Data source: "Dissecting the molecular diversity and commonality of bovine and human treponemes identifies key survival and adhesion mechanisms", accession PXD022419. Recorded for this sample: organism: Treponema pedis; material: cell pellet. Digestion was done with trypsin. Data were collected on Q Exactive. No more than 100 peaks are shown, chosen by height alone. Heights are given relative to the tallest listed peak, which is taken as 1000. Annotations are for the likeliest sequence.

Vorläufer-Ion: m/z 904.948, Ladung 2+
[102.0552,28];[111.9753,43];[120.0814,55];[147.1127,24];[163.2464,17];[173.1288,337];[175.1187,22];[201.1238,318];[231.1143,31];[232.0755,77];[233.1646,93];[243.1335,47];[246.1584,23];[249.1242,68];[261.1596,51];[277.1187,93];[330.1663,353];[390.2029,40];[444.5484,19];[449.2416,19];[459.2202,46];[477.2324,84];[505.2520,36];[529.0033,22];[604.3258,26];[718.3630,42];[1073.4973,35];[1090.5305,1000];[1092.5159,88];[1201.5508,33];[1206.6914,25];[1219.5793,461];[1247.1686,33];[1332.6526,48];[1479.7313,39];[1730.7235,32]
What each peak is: [(102.0552, "imm. E"), (120.0814, "imm. F"), (173.1288, "a2"), (175.1187, "y1"), (201.1238, "b2"), (232.0755, "internal C[+57.0215]A"), (233.1646, "internal FI-CO"), (243.1335, "internal LE"), (246.1584, "y2"), (249.1242, "internal EF-CO"), (261.1596, "internal FI"), (277.1187, "internal EF"), (330.1663, "b3"), (390.2029, "internal LEF"), (449.2416, "a4"), (459.2202, "b4-H2O"), (477.2324, "b4"), (505.2520, "y4"), (604.3258, "y5"), (718.3630, "y6"), (1073.4973, "b10-H2O"), (1090.5305, "y10"), (1201.5508, "y11-H2O"), (1219.5793, "y11"), (1332.6526, "y12"), (1479.7313, "y13")]
Top candidate: SLEFIEPSSTNVVC[+57.0215]AR, probability 0.99
Mods: carbamidomethylation on C14; Theoretical neutral mass: 1807.8774 Da; Bond coverage: 10 of 15; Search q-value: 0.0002; Observed mass: 1807.881 Da; Order not fixed by the main ion series: S1-L2, P7-T10, V13-C14